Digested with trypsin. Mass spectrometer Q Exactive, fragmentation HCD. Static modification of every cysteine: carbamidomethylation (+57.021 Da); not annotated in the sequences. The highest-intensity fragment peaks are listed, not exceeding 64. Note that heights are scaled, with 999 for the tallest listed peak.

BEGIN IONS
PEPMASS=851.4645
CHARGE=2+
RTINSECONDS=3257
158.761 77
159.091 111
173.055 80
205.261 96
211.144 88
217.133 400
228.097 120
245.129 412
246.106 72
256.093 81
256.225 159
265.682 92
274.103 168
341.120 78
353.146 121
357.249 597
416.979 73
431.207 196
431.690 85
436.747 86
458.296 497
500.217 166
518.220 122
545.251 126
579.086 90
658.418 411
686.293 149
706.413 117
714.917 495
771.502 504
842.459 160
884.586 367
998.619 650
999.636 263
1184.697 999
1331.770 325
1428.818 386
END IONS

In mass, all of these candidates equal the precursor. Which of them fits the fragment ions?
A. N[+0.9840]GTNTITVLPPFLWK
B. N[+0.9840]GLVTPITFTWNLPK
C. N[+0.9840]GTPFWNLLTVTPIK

Selected: C, N[+0.9840]GTPFWNLLTVTPIK. Per candidate, the matched b and y ions number 4 for A, 2 for B and 13 for C.

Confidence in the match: 98%
Peak labels:
159.09 immonium W
173.06 b2
211.14 internal PI
217.13 internal PF-CO
245.13 internal PF
246.11 a3
256.09 b3-H2O
274.10 b3
353.15 b4-H2O
357.25 y3
431.21 internal PFW
458.30 y4
500.22 b5-H2O
518.22 b5
545.25 internal PFWN
658.42 y6
686.29 b6-H2O
706.41 y12-NH3++
714.92 y12++
771.50 y7
842.46 precursor-H2O++
884.59 y8
998.62 y9
1184.70 y10
1331.77 y11
1428.82 y12